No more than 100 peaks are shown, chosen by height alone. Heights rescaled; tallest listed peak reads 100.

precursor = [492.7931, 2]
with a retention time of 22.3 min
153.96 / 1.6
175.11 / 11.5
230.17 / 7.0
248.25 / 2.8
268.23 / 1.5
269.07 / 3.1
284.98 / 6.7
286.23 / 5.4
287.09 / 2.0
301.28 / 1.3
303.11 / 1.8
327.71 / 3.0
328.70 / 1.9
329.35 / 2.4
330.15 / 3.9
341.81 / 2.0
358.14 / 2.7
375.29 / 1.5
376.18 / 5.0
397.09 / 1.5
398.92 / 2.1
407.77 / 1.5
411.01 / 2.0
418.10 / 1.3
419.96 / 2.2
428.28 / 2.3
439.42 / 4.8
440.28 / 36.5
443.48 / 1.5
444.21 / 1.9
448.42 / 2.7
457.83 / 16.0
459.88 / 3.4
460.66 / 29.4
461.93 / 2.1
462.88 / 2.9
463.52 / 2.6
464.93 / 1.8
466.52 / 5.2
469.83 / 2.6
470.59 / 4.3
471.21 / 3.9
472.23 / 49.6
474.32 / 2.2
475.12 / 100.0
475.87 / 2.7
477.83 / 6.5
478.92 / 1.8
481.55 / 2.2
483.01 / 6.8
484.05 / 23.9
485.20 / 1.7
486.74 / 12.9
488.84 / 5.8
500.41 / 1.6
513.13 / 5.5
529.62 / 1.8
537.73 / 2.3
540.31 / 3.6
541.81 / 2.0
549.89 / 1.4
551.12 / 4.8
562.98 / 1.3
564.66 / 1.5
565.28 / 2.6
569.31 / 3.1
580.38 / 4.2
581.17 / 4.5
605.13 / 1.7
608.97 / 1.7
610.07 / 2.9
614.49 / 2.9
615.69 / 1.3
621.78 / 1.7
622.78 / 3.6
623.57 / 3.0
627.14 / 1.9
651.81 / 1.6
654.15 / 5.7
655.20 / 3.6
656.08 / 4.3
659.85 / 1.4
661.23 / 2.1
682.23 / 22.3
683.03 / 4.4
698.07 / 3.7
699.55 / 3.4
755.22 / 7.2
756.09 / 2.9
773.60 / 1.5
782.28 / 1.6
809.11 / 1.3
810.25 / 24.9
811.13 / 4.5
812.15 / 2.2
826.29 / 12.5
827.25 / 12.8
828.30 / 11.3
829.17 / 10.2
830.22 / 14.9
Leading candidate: (+229.16)-GANPLQR, strong
Molecular formula: C39[13C]4H74N13[15N]O12; Monoisotopic mass: 983.5715 Da; Explained intensity: 21%; Protein match: Mitochondrial disaggregase (Clpb, Q60649); Position in protein: 259-265
Explained peaks: 175.11 [y1], 330.15 [a2], 358.14 [b2], 472.23 [b3], 513.13 [y4], 551.12 [b4-H2O], 569.31 [b4], 682.23 [b5], 683.03 [b5 isotope], 810.25 [b6], 811.13 [b6 isotope]

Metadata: This one is from Mus musculus. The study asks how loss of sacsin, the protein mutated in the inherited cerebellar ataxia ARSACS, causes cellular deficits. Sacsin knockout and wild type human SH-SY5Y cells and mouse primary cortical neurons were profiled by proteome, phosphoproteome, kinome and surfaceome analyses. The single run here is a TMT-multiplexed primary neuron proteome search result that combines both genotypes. The proteins were cleaved with trypsin. The spectra were recorded with CID fragmentation. MS2 resolution: low (0.5 m/z tolerance).